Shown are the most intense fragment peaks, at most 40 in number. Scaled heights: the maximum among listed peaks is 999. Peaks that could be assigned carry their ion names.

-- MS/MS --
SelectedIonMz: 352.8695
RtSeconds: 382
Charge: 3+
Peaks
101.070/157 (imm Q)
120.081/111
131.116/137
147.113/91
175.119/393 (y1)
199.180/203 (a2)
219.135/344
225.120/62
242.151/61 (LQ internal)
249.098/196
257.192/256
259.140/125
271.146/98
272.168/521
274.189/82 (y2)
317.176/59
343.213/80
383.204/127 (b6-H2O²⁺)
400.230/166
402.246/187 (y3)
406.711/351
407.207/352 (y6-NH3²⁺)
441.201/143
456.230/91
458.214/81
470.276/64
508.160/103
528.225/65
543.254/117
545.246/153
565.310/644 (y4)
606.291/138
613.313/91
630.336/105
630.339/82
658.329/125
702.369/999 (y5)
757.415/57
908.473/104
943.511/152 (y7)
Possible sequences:
1. LLQHYQVR (0.99)
Elemental formula: C48H77N15O12
Intensity explained: 45%
Bond coverage: 6 of 7
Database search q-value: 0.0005
Neutral mass: 1055.587 Da
Probable second peptide in the scan: WRDSLQPR, 3+, precursor 353.19. Ions: y3 at 400.23 | b3 at 458.21 | b4 at 545.25 | b5 at 658.33

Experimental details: Proteins were cut into peptides with trypsin.